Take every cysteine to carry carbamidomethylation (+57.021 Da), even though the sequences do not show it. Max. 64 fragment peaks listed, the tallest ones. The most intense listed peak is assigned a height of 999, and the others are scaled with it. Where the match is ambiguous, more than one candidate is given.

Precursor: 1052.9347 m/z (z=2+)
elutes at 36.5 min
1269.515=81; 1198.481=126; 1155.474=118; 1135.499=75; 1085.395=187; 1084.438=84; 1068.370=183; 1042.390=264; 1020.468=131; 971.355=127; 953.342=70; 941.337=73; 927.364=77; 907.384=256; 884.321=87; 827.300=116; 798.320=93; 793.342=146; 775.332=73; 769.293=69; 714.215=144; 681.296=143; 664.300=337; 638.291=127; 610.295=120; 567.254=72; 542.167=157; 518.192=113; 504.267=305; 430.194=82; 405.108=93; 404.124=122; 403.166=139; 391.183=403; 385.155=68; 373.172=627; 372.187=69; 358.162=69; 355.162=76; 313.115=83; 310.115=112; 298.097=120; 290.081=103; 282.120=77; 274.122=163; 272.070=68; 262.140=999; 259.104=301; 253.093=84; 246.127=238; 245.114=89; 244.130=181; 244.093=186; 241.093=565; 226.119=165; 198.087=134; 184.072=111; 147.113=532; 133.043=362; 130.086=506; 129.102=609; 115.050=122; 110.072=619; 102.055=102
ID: (+43.01)-ASGLGDHCEDINECLEDK (99%)
Mods: carbamylation on the N-terminus
Molecular formula: C82H129N25O36S2
Calculated monoisotopic mass: 2103.8473 Da
Precursor error: +3.6 ppm
Protein match: Latent-transforming growth factor beta-binding protein 1 (LTBP1, Q14766)
Location: 1152-1169
Measured neutral mass: 2103.855 Da
Marked peaks: imm. E 102.055, imm. H 110.072, b(1) 115.050, y(1)-18 129.102, y(1)-17 130.086, imm. C(cam) 133.043, y(1) 147.113, b(2)-18 184.072, b(3)-18 241.093, internal-NE 244.093, y(2)-18 244.130, y(2)-17 245.114, internal-CL-28 246.127, internal-DH 253.093, b(3) 259.104, y(2) 262.140, internal-CE-18 272.070, internal-CL 274.122, internal-CE 290.081, internal-HC 298.097, internal-GDH 310.115, internal-EDI 358.162, b(4) 372.187, y(3)-18 373.172, internal-ECL-18 385.155, y(3) 391.183, internal-ECL 403.166, internal-NEC 404.124, internal-CED 405.108, y(4) 504.267, internal-CEDI 518.192, internal-DHCE 542.167, y(5) 664.300, b(7) 681.296, y(6)-18 775.332, y(6) 793.342, y(7) 907.384, y(8) 1020.468, b(10) 1085.395, y(9) 1135.499, b(11) 1198.481

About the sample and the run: The sample was sourced from Homo sapiens. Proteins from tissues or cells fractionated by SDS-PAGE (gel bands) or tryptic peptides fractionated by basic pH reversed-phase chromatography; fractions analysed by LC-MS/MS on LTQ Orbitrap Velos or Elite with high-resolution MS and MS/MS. Digestion of the proteins employed trypsin. Acquired with HCD fragmentation.